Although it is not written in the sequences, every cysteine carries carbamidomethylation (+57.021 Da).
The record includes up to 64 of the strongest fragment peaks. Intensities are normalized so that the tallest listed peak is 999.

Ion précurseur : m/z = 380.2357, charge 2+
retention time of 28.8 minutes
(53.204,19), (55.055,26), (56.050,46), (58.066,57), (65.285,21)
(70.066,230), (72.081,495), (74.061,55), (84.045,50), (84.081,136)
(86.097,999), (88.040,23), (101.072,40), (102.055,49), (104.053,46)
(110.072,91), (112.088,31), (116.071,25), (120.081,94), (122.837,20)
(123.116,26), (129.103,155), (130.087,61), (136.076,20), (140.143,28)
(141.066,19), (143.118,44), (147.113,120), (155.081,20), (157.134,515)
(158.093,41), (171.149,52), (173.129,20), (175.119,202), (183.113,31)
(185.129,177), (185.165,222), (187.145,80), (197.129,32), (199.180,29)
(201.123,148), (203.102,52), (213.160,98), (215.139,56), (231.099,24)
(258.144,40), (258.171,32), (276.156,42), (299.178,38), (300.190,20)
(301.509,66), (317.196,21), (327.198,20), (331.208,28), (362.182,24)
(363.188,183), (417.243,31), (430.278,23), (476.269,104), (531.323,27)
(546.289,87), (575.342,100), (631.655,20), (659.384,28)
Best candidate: ALVLSEK (confidence 0.85) / ALVISEK (confidence 0.10)
The sequence fits with Ile and with Leu.
Formula: C34H62N8O11
Monoisotopic mass: 758.4538 Da
Mass error: +4.0 ppm
Bond coverage: 5 of 6
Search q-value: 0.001
Peaks accounted for under the best match:
- immonium V, 72.08
- immonium E-H2O, 84.05
- immonium K-NH3, 84.08
- immonium L/I, 86.10
- immonium E, 102.06
- y1-H2O, 129.10
- y1-NH3, 130.09
- y1, 147.11
- a2, 157.13
- internal-LS-CO, 173.13
- internal-LS-H2O, 183.11
- b2, 185.13
- internal-LV-CO, 185.17
- internal-LS, 201.12
- internal-LV, 213.16
- y2-H2O, 258.14
- y2, 276.16
- internal-VLS, 300.19
- y3, 363.19
- y4, 476.27
- y5, 575.34

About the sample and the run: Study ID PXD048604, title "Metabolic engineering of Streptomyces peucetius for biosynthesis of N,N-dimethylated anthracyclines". The biological material was derived from Streptomyces peucetius subsp. caesius. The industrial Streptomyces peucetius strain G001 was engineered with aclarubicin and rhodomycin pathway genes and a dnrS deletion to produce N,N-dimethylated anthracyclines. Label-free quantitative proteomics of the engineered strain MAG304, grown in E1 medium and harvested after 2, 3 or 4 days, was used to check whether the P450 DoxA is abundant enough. Proteins were cut into peptides with trypsin. Instrument = Q Exactive HF; fragmentation = HCD.